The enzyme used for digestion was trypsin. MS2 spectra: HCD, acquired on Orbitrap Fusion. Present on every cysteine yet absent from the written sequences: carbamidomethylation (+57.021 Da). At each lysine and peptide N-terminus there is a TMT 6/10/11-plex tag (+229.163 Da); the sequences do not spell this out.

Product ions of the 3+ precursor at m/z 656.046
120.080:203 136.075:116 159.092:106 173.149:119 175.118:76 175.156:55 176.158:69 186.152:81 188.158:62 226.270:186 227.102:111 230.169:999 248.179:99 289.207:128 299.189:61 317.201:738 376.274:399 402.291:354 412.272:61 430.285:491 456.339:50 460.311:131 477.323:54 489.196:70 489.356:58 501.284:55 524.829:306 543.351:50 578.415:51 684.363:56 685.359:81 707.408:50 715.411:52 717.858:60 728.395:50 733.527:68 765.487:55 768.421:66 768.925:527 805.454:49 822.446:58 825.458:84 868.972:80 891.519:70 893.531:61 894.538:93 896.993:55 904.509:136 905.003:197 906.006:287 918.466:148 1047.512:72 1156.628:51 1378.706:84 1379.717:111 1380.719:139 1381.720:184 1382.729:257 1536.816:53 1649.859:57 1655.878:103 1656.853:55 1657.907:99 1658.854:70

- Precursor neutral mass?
  1965.116 Da. Working: subtract the proton mass 1.00728 from the m/z, then multiply by 3.

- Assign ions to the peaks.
  230.17 → cleaved tag
317.20 → b1+
768.93 → y8++
430.29 → b2+
376.27 → y1+
402.29 → a2+
524.83 → y4++
120.08 → imm. F
918.47 → b6+
460.31 → y3++
289.21 → a1+
227.10 → int. PE
159.09 → imm. W
825.46 → y9++
1047.51 → b7+
489.20 → int. PEFD
733.53 → y2+
412.27 → b2-H2O+

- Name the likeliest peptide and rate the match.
  SIPEFDEWKK
Chance of being right: 99%

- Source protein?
  DNA topoisomerase 2-beta (TOP2B, Q02880), residues 612 to 621.

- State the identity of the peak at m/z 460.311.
  Ion y3++ is the peak at m/z 460.311: the last 3 residues (WKK), charge 2+.